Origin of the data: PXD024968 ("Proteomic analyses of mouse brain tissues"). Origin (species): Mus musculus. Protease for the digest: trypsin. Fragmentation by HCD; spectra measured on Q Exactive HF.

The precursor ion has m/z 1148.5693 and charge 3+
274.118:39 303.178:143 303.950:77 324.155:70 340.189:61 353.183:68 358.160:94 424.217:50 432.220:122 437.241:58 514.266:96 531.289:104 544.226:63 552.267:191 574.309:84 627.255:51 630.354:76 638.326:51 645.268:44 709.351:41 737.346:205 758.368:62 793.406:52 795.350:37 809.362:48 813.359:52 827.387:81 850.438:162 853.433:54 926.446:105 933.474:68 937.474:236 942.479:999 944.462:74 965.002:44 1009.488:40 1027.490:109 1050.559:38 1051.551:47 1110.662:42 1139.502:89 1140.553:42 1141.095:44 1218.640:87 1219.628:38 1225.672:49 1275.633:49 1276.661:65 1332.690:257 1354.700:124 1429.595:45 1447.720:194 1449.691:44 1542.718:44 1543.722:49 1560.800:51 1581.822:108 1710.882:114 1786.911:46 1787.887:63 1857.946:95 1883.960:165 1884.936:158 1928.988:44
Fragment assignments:
303.178,y2 +QR
432.220,y3 +E
531.289,y4 +V
630.354,y5 +V
850.438,y7 +GY
937.474,y8 +S
1050.559,y9 +L
574.309,y10^2+ +P
1218.640,y11 +A
1332.690,y13 +GG
1447.720,y14 +D
1560.800,y15 +L
1786.911,y17 +PE
1883.960,y18 +P
942.479,y18^2+
358.160,b3 +IDE
944.462,b9
514.266,y4-17
933.474,y18-18^2+
827.387,b8-18
926.446,b9-18
1027.490,b10-18
1542.718,b14-18
274.118,internal SW
324.155,internal EPP
340.189,internal PEL
437.241,internal PPEL
552.267,internal PPELD
1543.722,b14-18 isotope
Putative peptide: IDEIDATSVTISWEPPELDGGAPLSGYVVEQR, 0.99
Modified residues: none | Chemical formula: C152H235N37O54 | Monoisotopic mass: 3442.6780 Da | Mass error: +2.3 ppm | Bond coverage: 16 of 31 | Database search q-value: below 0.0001 | Protein: Titin (Ttn, A2ASS6) | Position in protein: 31630-31661 | Taxon: Mus musculus | Neutral mass: 3442.686 Da | Residues the ladder does not order: I1-E3, I4-V9, T10-E14, P16-E17, G26-Y27, Q31-R32